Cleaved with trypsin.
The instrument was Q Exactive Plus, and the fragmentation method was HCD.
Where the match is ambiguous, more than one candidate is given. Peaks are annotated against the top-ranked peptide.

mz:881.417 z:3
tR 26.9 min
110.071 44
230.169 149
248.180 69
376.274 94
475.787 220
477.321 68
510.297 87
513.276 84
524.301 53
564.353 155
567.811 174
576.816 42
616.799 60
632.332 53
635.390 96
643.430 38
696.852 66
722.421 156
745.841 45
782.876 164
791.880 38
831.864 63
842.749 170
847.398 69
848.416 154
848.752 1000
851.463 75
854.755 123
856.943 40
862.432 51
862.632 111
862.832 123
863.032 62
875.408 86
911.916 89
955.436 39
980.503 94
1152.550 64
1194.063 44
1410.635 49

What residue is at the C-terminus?
K, that is, lysine.

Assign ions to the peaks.
cleaved tag 230.169
y1 376.274
b4^2+ 475.787
y2 477.321
b5-H3PO4^2+ 510.297
y3 564.353
b6-H3PO4^2+ 567.811
b6^2+ 616.799
b7-H3PO4^2+ 632.332
y4 635.390
b8-H3PO4^2+ 696.852
y5 722.421
b8^2+ 745.841
b10-H3PO4^2+ 782.876
b10^2+ 831.864
b11-H3PO4^2+ 847.398
precursor-H3PO4^3+ 848.752
y6 851.463
precursor-H2O^3+ 875.408
b12-H3PO4^2+ 911.916
b13-H3PO4^2+ 955.436
y7 980.503
y9 1152.550
y11 1410.635

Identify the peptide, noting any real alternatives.
[+229.1629]-TK[+229.1629]FDS[+79.9663]DEEGDEESASTK[+229.1629]
Assignment confidence: 0.98

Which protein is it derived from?
Lupus La protein isoform X1 (ssb, A0AC58JQB7), residues 444 to 460.

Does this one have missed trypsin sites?
1 missed, following K2.

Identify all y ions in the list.
y1, y2, y3, y4, y5, y6, y7, y9 and y11.

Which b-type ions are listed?
b4, b6, b8 and b10.